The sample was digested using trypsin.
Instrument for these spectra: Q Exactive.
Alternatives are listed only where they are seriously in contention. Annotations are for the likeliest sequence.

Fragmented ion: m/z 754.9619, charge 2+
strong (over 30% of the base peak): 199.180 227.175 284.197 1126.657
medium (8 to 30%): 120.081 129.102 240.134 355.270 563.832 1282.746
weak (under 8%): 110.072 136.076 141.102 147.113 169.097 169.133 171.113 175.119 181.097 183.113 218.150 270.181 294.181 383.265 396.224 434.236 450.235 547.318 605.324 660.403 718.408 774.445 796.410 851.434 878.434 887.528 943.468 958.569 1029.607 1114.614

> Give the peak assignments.
internal PA-CO: 141.102
internal PA: 169.097
internal IG: 171.113
y1: 175.119
a2: 199.180
b2: 227.175
internal PAA: 240.134
internal IGV: 270.181
b3: 284.197
a4: 355.270
b4: 383.265
y4: 434.236
y5: 547.318
y11^2: 563.832
y6: 660.403
y7: 774.445
y8: 887.528
y9: 958.569
y10: 1029.607
y11: 1126.657
y13: 1282.746

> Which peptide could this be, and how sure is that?
LIGVPAALNLITTGR
Confidence: near certain, 99%

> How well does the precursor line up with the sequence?
With a calculated m/z of 754.9616, the error comes to +0.4 ppm.